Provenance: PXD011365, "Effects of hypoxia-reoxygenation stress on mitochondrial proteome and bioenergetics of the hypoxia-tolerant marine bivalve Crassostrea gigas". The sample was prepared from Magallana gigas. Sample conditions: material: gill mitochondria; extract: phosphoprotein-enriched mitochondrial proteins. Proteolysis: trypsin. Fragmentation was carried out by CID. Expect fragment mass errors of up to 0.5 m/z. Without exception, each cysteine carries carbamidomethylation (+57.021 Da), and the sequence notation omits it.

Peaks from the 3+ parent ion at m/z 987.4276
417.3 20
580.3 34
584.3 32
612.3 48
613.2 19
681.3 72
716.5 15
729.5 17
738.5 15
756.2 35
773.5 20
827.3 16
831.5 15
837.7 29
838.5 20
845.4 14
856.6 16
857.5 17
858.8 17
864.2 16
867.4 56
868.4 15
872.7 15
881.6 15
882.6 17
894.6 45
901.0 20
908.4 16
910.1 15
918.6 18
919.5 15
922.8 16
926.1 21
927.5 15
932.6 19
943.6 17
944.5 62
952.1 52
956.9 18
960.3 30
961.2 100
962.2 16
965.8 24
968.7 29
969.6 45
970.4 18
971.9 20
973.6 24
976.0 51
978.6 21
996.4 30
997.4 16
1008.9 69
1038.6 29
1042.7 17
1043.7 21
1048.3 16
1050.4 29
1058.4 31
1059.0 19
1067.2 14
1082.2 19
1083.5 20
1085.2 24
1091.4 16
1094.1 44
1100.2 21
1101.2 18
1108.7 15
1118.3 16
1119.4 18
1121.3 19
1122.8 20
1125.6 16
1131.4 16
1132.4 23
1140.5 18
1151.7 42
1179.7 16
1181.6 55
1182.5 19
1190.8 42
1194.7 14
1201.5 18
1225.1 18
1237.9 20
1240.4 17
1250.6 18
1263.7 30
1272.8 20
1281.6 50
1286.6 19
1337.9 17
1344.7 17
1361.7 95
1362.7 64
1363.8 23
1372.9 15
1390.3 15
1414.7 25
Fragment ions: 417.3 [y3], 580.3 [y4], 681.3 [y5], 756.2 [b6-18 or b13-18(2+)], 827.3 [b7-18], 845.4 [b7], 867.4 [y6], 868.4 [y6 iso1], 894.6 [y14(2+)], 944.5 [b8], 952.1 [y15(2+)], 996.4 [y7], 997.4 [y7 iso1], 1008.9 [y16(2+)], 1058.4 [b9 or y17(2+)], 1094.1 [y18(2+)], 1140.5 [b19(2+)], 1181.6 [y9], 1182.5 [y9 iso1], 1190.8 [b20(2+)], 1201.5 [y20(2+)], 1272.8 [b21(2+)], 1286.6 [b11], 1344.7 [y10]
What it could be:
1) EQWDSQAVNDLQDSYGQEWTYNQR, 99%
Mods: none
Calculated mass: 2959.2645 Da
Explained intensity: 31%
Bonds covered: 14 of 23
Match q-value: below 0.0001
Measured neutral mass: 2959.261 Da